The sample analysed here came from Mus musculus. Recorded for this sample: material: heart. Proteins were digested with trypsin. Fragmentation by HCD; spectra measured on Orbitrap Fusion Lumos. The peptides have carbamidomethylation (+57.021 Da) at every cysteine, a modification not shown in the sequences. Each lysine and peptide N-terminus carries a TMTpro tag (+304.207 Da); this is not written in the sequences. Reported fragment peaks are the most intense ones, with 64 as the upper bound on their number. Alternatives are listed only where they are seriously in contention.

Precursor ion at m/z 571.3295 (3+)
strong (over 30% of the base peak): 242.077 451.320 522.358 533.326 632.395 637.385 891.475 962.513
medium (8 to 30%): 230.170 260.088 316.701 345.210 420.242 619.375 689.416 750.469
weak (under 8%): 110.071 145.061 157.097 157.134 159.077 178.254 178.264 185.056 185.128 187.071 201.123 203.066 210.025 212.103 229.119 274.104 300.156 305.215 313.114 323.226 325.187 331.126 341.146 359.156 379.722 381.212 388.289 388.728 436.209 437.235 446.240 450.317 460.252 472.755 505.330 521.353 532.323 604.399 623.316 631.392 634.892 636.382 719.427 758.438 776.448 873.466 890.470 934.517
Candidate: DLVGSDALDAK (confidence 99%)
Modified residues: only the fixed ones | Molecular formula: C62[13C]14H128N14[15N]4O25 | Error: +1.0 ppm | Matched intensity: 84% | Measured neutral mass: 1710.967 Da | Order taken from the database: none
Peak identities: 145.061 is int(GS), 157.097 is int(VG), 157.134 is int(AL-CO), 159.077 is int(DA-CO), 185.056 is int(SD-H2O), 185.128 is int(AL), 187.071 is int(DA), 201.123 is int(LD-CO), 203.066 is int(SD), 229.119 is int(LD), 242.077 is int(GSD-H2O), 260.088 is int(GSD), 274.104 is int(SDA), 300.156 is int(DAL), 305.215 is intact tag, 331.126 is int(GSDA), 359.156 is int(VGSD), 420.242 is b(1), 451.320 is y(1), 460.252 is y(6)-NH3^2, 505.330 is a(2), 522.358 is y(2), 533.326 is b(2), 604.399 is a(3), 619.375 is y(3)-H2O, 632.395 is b(3), 637.385 is y(3), 689.416 is b(4), 750.469 is y(4), 758.438 is b(5)-H2O, 776.448 is b(5), 873.466 is b(6)-H2O, 891.475 is b(6), 934.517 is a(7), 962.513 is b(7)